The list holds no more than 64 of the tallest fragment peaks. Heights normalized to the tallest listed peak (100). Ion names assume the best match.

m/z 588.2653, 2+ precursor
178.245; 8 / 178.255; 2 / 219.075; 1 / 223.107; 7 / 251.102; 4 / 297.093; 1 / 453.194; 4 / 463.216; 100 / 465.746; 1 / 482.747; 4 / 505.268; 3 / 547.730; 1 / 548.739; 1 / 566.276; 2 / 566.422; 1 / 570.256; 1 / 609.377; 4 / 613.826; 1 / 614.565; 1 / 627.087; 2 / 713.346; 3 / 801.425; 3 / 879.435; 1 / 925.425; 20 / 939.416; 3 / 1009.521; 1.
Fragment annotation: 223.107 -> a(2), 251.102 -> b(2), 297.093 -> y(2), 453.194 -> y(3), 463.216 -> y(7)++, 566.276 -> y(4), 713.346 -> y(5), 879.435 -> b(7), 925.425 -> y(7)
Top hit: SYPDFLRM(+15.99)M (uncertain, 60%); alternatively SYPDFLRMM(+15.99) (uncertain, 40%)
Positional isomers that this scan does not fully resolve.
From protein: Allograft inflammatory factor 1 (AIF1, P55008) | Residues: 102-110 | Taxon: Homo sapiens

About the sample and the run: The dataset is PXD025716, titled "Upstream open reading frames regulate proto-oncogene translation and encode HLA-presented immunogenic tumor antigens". Source species: Homo sapiens. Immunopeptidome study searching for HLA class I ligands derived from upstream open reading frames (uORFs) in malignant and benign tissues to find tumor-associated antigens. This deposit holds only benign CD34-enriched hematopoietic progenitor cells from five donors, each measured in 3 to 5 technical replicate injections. The sample: material: CD34-enriched hematopoietic progenitor cells from mobilized blood; clinical group: benign (no hematological malignancy); extract: HLA class I peptides (W6/32 immunoaffinity); method: nano-LC-MS/MS, Orbitrap Fusion Lumos, CID, positive. No digest: the peptides were measured without adding a protease. Fragmentation was done with CID.